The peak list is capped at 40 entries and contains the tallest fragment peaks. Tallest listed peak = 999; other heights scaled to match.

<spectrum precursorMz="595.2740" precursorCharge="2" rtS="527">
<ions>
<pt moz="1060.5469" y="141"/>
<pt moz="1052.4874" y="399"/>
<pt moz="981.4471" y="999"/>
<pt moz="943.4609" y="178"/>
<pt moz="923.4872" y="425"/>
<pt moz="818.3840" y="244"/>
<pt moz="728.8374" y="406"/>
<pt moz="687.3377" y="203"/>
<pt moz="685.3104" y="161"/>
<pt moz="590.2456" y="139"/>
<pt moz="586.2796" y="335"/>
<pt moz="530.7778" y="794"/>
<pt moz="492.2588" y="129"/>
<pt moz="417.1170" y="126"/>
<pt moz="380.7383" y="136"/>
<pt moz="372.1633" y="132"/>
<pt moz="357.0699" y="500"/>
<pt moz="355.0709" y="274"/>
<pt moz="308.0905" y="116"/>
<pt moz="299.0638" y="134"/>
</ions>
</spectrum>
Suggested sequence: HAYMSPEQAR, very strong, 99%
Elemental formula: C50H76N16O16S
Theoretical neutral mass: 1188.5346 Da
Precursor error: -1.0 ppm
Explained intensity: 41%
Bond coverage: 5 of 9
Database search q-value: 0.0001
Protein's organism: Myxococcus xanthus
Precursor neutral mass: 1188.533 Da
Residues the ladder does not order: P6-R10
Interpreted peaks:
687.3377,y6
818.3840,y7
981.4471,y8
1052.4874,y9
372.1633,b3
590.2456,b5
586.2796,precursor-18^2

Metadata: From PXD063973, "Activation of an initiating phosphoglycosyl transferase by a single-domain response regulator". Organism: Myxococcus xanthus DK 1622. Recorded for this sample: strain: DK1622 background; material: cells. Proteolysis was carried out with trypsin. MS/MS on Orbitrap Exploris 480, fragmentation by HCD.